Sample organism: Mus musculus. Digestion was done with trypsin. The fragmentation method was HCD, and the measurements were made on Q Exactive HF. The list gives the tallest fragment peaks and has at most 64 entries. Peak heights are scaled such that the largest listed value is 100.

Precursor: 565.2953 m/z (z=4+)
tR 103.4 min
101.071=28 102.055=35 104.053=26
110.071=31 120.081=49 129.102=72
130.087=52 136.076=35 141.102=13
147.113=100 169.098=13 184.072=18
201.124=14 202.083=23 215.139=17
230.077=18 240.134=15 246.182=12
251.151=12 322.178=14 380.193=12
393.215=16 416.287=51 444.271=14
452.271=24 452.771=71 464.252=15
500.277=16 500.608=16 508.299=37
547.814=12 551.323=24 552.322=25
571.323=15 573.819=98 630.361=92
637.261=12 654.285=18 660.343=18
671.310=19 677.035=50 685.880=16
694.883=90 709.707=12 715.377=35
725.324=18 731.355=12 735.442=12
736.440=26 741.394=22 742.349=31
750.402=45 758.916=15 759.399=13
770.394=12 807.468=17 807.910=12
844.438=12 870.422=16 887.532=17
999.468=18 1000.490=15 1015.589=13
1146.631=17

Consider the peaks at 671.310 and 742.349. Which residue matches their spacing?
Taking the difference yields 71.039, in agreement with alanine (A), residue mass 71.037.

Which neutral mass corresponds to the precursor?
Mass (neutral) 2257.152 Da, computed as (m/z − 1.00728) × 4.

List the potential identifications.
NDGRIDAQEIMQSLRDLGVK
Match probability: 99%

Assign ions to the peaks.
101.07: imm Q, 102.06: imm E, 104.05: imm M, 129.10: y_1-H2O, 130.09: y_1-NH3, 147.11: y_1, 201.12: int(SL), 202.08: a_2, 230.08: b_2, 246.18: y_2, 416.29: y_4, 444.27: y_8++, 508.30: y_9++, 573.82: y_10++, 630.36: y_11++, 654.29: b_6-NH3, 671.31: b_6, 677.04: y_18+++, 685.88: y_12-H2O++, 694.88: y_12++, 715.38: y_19+++, 725.32: b_7-NH3, 742.35: b_7, 750.40: y_13-NH3++, 758.92: y_13++, 887.53: y_8, 1015.59: y_9, 1146.63: y_10

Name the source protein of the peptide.
Mitochondrial adenyl nucleotide antiporter SLC25A25 (Slc25a25, A2ASZ8), residues 94 to 113.

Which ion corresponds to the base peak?
For m/z 147.113, the assignment is y_1: the last residue (K), charge 1+.

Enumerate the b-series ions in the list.
b2, b6 and b7.

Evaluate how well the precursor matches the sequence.
From the calculated m/z, 565.2944, an error of +1.6 ppm follows.